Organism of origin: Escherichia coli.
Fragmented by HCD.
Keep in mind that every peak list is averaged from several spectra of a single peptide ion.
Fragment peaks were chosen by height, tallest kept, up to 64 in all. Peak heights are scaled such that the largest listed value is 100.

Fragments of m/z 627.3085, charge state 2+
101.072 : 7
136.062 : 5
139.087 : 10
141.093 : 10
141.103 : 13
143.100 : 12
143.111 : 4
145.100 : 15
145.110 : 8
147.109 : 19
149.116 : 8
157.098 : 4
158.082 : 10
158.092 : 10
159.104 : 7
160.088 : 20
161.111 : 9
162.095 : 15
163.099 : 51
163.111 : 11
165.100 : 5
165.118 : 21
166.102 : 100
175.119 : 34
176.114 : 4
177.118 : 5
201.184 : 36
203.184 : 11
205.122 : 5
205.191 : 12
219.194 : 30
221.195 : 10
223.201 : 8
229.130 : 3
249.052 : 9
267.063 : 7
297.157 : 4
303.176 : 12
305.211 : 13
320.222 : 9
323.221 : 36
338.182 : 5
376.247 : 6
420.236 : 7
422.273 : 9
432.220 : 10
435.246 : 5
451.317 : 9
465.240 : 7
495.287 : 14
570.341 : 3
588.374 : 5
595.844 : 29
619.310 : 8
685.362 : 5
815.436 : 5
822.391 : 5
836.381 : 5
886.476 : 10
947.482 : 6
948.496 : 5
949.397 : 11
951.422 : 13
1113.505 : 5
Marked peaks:
- imm. Q, 101.072
- y(1)-NH3, 158.092
- y(1), 175.119
- y(2), 303.176
- intact tag, 305.211
- y(3), 432.220
- b(1), 465.240
- b(4), 822.391
- b(5), 951.422
Potential peptides:
1) [iTRAQ8plex]-C[Carbamidomethyl]LEDEQR [90%]
Molecular formula: C43[13C]7H84N15[15N]O19S
Cleavages seen: 4 of 6
From protein: L-seryl-tRNA(Sec) selenium transferase (selA, P0A821)
Location: 450-456
Taxon: Escherichia coli
Order not fixed by the main ion series: L2-D4